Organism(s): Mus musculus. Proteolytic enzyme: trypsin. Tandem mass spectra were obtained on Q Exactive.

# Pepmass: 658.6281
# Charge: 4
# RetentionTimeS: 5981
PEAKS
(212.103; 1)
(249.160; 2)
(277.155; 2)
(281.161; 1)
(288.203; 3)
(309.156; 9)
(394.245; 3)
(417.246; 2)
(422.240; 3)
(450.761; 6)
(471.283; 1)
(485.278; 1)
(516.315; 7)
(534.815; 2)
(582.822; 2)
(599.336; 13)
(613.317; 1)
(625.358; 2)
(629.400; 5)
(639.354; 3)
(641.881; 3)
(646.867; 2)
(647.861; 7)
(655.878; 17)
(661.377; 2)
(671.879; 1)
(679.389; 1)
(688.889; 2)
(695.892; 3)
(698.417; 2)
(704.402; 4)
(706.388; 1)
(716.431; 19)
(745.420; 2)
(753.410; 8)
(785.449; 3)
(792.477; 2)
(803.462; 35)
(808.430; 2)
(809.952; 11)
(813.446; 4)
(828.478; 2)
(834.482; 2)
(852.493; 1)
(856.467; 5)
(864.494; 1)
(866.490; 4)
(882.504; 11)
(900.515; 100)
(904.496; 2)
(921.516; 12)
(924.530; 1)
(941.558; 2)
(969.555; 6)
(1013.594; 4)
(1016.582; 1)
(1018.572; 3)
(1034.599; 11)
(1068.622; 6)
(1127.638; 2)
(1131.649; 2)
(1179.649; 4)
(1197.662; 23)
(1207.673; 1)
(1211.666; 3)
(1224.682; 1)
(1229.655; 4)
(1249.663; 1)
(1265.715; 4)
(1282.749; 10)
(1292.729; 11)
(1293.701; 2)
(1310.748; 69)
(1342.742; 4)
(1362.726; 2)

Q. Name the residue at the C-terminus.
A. Arginine (R).

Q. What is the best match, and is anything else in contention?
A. LYISKNHLVEIPPNLPSSLVELR
Confidence: 99%

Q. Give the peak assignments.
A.
  288.203 y2
  417.246 y3
  516.315 y4
  629.400 y5
  716.431 y6
  803.462 y7
  900.515 y8
  450.761 y8++
  1013.594 y9
  1127.638 y10
  661.377 y12++
  277.155 b2
  856.467 b7
  969.555 b8
  485.278 b8++
  1068.622 b9
  534.815 b9++
  1197.662 b10
  599.336 b10++
  1310.748 b11
  655.878 b11++
  704.402 b12++
  809.952 b14++
  866.490 b15++
  639.354 b17+++
  698.417 y6-H2O
  785.449 y7-H2O
  882.504 y8-H2O
  1207.673 y11-NH3
  1179.649 b10-H2O
  1292.729 b11-H2O
  646.867 b11-H2O++
  695.892 b12-NH3++
  249.160 a2
  828.478 a7
  941.558 a8
  1282.749 a11
  212.103 int(PN)
  309.156 int(PPN)
  422.240 int(IPPN)
  613.317 int(PSSLVE)

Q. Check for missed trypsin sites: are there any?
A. 1 in total, after K5.

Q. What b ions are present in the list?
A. b2, b7, b8, b9, b10, b11, b12, b14, b15 and b17.

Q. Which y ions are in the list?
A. y2, y3, y4, y5, y6, y7, y8, y9, y10 and y12.

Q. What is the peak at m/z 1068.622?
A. That peak, m/z 1068.622, is b9: the first 9 residues (LYISKNHLV), charge 1+.